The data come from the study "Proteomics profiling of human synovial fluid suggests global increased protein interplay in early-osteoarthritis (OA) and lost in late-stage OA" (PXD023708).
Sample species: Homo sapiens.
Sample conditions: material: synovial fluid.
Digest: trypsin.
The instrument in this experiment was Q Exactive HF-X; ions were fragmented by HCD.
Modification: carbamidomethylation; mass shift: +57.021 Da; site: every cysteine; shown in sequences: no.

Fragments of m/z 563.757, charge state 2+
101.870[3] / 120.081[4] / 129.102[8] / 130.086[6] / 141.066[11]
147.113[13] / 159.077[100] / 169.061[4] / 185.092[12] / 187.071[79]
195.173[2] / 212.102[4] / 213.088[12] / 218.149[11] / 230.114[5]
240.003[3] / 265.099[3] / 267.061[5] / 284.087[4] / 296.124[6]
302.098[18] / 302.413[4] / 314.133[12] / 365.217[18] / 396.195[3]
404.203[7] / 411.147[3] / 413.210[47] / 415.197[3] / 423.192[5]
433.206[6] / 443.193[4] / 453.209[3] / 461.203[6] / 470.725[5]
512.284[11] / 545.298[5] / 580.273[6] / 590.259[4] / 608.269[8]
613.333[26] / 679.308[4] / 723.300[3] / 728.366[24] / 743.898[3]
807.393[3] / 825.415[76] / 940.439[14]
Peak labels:
m/z 147.113: y1 +K
m/z 218.149: y2 +A
m/z 365.217: y3 +F
m/z 512.284: y4 +F
m/z 613.333: y5 +T
m/z 728.366: y6 +D
m/z 825.415: y7 +P
m/z 413.210: y7^2
m/z 940.439: y8 +D
m/z 470.725: y8^2
m/z 187.071: b2 +DA
m/z 302.098: b3 +D
m/z 129.102: y1-18
m/z 130.086: y1-17
m/z 807.393: y7-18
m/z 404.203: y7-18^2
m/z 169.061: b2-18
m/z 284.087: b3-18
m/z 159.077: a2
m/z 185.092: DP-28 internal
m/z 213.088: DP internal
m/z 296.124: PDT-18 internal
m/z 314.133: PDT internal
m/z 461.203: PDTF internal
m/z 608.269: PDTFF internal
m/z 679.308: PDTFFA internal
m/z 120.081: imm(F)
Candidate peptides:
  DADPDTFFAK - almost certain, 99%
Monoisotopic mass: 1125.4979 Da; Explained intensity: 86%; Cleavages seen: 8 of 9; From protein: Afamin (AFM, P43652)